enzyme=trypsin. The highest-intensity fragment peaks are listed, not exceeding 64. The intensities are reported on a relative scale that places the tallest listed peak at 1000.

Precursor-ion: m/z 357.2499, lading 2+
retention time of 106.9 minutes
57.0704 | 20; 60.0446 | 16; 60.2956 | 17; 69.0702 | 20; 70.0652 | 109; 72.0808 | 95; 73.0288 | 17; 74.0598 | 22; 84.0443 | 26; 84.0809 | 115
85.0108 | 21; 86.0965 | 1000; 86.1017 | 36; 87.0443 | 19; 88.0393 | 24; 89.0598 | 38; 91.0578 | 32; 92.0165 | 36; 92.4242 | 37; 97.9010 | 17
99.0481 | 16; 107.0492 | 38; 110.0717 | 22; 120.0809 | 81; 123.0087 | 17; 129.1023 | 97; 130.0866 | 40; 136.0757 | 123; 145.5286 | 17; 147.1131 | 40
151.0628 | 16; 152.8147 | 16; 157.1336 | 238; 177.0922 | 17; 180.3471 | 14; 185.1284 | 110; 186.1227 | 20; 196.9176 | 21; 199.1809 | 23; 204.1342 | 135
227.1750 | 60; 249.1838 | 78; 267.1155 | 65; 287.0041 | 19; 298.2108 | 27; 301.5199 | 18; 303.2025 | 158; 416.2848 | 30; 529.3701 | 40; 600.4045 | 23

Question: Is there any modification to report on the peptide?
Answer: No modifications to list.

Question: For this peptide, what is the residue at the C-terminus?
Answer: Lysine (K).

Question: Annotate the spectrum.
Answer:
* 147.1131 = y1
* 204.1342 = y2
* 303.2025 = y3
* 416.2848 = y4
* 529.3701 = y5
* 600.4045 = y6
* 185.1284 = b2
* 298.2108 = b3
* 129.1023 = y1-H2O
* 130.0866 = y1-NH3
* 186.1227 = y2-H2O
* 157.1336 = a2
* 199.1809 = LI-CO internal
* 227.1750 = LI internal
* 72.0808 = imm(V)
* 84.0809 = imm(K-NH3)
* 86.0965 = imm(L/I)

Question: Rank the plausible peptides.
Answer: LALIVGK
Assignment confidence: very high
Also possible: none

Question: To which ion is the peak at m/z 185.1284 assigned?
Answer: The peak at m/z 185.1284 is assigned to b2, which represents the first 2 residues (LA), charge 1+.

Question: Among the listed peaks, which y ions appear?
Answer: y1, y2, y3, y4, y5 and y6.

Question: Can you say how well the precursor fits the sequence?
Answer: The m/z calculates to 357.2496, so the error is +0.8 ppm.

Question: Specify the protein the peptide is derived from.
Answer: Proline--tRNA ligase (proS, Q9ZMJ6, Helicobacter pylori), residues 533 to 539.